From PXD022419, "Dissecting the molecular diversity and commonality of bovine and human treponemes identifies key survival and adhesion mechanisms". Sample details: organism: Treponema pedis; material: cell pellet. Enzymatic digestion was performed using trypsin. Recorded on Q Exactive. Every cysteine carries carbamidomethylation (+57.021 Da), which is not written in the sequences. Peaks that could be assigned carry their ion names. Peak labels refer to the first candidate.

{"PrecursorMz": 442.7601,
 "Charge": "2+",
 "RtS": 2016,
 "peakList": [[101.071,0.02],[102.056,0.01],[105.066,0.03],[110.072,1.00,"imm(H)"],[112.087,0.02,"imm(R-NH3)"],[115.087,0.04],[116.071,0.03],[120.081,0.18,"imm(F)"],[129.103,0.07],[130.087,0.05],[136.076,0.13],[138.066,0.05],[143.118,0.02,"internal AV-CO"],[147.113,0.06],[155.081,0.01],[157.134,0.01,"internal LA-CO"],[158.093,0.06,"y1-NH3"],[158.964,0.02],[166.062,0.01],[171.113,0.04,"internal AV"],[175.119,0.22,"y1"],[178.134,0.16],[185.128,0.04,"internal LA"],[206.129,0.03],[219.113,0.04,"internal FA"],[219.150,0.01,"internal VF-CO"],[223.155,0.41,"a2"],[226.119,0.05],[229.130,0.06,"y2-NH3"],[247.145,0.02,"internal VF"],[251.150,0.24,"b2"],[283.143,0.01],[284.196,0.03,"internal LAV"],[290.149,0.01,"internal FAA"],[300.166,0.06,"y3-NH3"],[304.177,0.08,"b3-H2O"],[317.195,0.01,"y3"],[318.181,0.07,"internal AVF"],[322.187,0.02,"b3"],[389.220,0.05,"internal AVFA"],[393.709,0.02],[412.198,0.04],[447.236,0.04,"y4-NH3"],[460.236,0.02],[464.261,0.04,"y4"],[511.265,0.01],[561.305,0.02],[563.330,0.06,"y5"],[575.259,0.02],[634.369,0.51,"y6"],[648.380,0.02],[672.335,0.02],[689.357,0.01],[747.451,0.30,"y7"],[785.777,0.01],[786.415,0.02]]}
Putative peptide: HLAVFAAR
Est. probability: 0.99
Other candidates: none close
PTMs: none
Elemental formula: C41H65N13O9
Mass error: +3.2 ppm
Bond coverage: 6 of 7
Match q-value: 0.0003
Neutral mass: 883.506 Da
Probably mixed in: VPQWVEK, charge 2, m/z 443.25; its peaks: y1 147.113, b4 511.265, y4 561.305, y5 689.357, y6 786.415